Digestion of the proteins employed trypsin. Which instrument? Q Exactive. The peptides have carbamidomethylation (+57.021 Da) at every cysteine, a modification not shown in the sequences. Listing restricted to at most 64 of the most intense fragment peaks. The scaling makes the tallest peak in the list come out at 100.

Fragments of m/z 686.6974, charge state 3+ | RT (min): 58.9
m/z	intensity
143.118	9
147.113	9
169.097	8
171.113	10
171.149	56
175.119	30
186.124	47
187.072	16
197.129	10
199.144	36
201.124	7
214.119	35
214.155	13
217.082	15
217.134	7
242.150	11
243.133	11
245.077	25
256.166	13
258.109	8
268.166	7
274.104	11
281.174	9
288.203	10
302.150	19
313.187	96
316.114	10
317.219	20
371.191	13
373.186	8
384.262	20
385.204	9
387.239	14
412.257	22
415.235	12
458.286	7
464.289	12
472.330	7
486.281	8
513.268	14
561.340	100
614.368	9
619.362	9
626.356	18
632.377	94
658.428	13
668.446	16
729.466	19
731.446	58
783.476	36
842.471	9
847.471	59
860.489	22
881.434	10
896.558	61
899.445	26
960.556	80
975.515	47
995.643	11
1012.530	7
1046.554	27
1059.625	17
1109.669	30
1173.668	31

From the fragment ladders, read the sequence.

Converting the precursor at m/z 686.6974 (3+) to neutral mass gives 2057.070 Da.

y ladder as read from the C-terminus, with water plus a proton (19.018) as the base:
y1 147.113: +128.095 = K
y3 317.219: +170.106 = a gap that could be A + V, or G + L/I
y4 464.289: +147.070 = F
y5 561.340: +97.051 = P
y6 632.377: +71.037 = A
y7 731.446: +99.069 = V
y8 860.489: +129.043 = E
y9 975.515: +115.026 = D
y10 1046.554: +71.039 = A
From the final y ion to the full peptide (MH+): 1011.52 = unidentified residues

We read the b series from the N-terminus, starting from a proton (1.007):
b? 256.166: +255.159 = a gap that could be R + V
b? 385.204: +129.038 = E
b? 513.268: +128.064 = Q
b? 626.356: +113.088 = L/I
b? 899.445: +273.089 = unidentified residues
b? 1012.530: +113.085 = L/I

The steps fix (255.159 Da)EQL(273.089 Da)LADEVAPF(170.106 Da)K, where a mass stands for residues that they leave open. I and L are not distinguished.

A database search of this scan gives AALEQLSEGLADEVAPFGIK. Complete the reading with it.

AAL weighs 255.158, for the gap of 255.159.
SEG weighs 273.096, for the gap of 273.089.
GI weighs 170.106, for the gap of 170.106.
Whole peptide: calculated 2057.068 Da, measured 2057.070.

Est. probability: 99%
Peaks accounted for: 147.113 y1+ | 242.150 int. GLA | 256.166 b3+ | 268.166 int. VAP | 274.104 int. SEG | 281.174 y5++ | 302.150 int. PFG | 316.114 int. ADE | 317.219 y3+ | 371.191 int. LEQ | 373.186 int. APFG | 385.204 b4+ | 415.235 int. VAPF | 464.289 y4+ | 513.268 b5+ | 561.340 y5+ | 626.356 b6+ | 632.377 y6+ | 731.446 y7+ | 842.471 y8-H2O+ | 860.489 y8+ | 881.434 b9-H2O+ | 899.445 b9+ | 975.515 y9+ | 1012.530 b10+ | 1046.554 y10+